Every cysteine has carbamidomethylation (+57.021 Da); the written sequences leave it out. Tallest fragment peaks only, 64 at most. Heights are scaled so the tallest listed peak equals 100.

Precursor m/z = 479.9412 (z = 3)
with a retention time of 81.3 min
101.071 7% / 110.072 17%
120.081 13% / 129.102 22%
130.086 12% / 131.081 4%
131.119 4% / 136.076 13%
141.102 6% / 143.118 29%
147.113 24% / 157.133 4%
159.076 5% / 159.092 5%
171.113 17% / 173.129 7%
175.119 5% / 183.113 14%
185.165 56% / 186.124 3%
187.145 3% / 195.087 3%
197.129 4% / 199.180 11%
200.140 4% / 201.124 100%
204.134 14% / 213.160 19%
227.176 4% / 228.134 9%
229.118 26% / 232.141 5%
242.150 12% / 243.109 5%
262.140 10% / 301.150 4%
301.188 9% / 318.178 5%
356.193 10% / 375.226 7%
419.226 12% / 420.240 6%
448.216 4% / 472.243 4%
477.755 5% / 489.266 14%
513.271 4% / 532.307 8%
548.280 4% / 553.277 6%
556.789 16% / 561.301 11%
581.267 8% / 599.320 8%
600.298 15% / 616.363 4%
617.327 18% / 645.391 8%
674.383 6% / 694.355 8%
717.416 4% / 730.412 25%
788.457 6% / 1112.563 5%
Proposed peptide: IVISADGHLITNGK
Estimated probability: 99%
Alternative assignments: n/a
Modifications: none; Precursor mass error: +2.1 ppm; Intensity explained: 33%; Backbone bonds with an ion: 11 of 13; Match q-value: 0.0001; From protein: BIG2 domain-containing protein (npp-12, P91495); Location: 1245-1258; Taxon: Caenorhabditis elegans; Observed mass: 1436.802 Da; Order taken from the database: I1-V2, G7-H8
Peak labels:
101.071 7% ? / 110.072 17% immonium H
120.081 13% ? / 129.102 22% y1-H2O
130.086 12% y1-NH3 / 131.081 4% ?
131.119 4% ? / 136.076 13% ?
141.102 6% ? / 143.118 29% ?
147.113 24% y1 / 157.133 4% ?
159.076 5% ? / 159.092 5% ?
171.113 17% ? / 173.129 7% ?
175.119 5% ? / 183.113 14% ?
185.165 56% a2 / 186.124 3% y2-H2O
187.145 3% ? / 195.087 3% ?
197.129 4% ? / 199.180 11% ?
200.140 4% ? / 201.124 100% ?
204.134 14% y2 / 213.160 19% b2
227.176 4% ? / 228.134 9% ?
229.118 26% ? / 232.141 5% ?
242.150 12% ? / 243.109 5% ?
262.140 10% ? / 301.150 4% y3-NH3
301.188 9% ? / 318.178 5% y3
356.193 10% ? / 375.226 7% ?
419.226 12% y4 / 420.240 6% y8^2
448.216 4% ? / 472.243 4% ?
477.755 5% y9^2 / 489.266 14% ?
513.271 4% y10^2 / 532.307 8% y5
548.280 4% y11-NH3^2 / 553.277 6% ?
556.789 16% y11^2 / 561.301 11% ?
581.267 8% ? / 599.320 8% ?
600.298 15% ? / 616.363 4% ?
617.327 18% ? / 645.391 8% y6
674.383 6% ? / 694.355 8% ?
717.416 4% ? / 730.412 25% ?
788.457 6% ? / 1112.563 5% y11

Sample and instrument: The study covers Caenorhabditis elegans and Homo sapiens. Proteins were cut into peptides with trypsin. The instrument in this experiment was Q Exactive HF; ions were fragmented by HCD.